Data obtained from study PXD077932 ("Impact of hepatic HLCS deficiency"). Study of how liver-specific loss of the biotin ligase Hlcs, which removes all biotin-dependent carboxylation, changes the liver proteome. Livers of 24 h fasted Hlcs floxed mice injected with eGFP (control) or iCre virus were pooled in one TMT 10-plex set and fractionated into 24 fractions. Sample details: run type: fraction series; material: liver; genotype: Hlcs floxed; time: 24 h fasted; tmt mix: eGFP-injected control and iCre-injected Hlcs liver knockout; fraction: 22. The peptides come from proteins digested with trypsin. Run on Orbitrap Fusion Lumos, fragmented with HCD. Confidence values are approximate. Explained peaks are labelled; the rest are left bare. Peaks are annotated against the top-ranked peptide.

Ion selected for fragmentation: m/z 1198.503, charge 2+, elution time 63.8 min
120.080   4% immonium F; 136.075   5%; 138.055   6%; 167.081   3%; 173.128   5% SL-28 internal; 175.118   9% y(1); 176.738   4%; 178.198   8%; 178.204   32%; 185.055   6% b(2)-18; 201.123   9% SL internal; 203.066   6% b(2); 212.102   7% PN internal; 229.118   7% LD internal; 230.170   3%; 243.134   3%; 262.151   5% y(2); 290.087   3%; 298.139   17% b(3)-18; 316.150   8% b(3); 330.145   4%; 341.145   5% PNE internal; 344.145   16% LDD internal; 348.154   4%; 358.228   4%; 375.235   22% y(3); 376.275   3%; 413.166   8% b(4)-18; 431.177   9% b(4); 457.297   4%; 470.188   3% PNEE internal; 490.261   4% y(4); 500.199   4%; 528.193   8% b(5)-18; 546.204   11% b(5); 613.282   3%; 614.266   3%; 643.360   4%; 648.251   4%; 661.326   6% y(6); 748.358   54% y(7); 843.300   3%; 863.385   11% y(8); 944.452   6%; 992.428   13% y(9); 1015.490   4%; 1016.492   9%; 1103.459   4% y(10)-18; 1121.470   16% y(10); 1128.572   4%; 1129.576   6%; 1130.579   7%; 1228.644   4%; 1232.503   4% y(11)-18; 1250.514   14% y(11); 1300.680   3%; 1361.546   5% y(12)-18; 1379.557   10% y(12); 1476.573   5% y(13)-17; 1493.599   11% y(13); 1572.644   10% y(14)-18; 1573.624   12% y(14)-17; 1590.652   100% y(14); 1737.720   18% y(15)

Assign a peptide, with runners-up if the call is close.
DSLDDLFPNEEEEDSGNDLSR
Certainty: 99%

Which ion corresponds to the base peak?
The m/z 1590.652 peak is y(14), meaning the last 14 residues (PNEEEEDSGNDLSR), charge 1+.

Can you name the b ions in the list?
b2, b3, b4 and b5.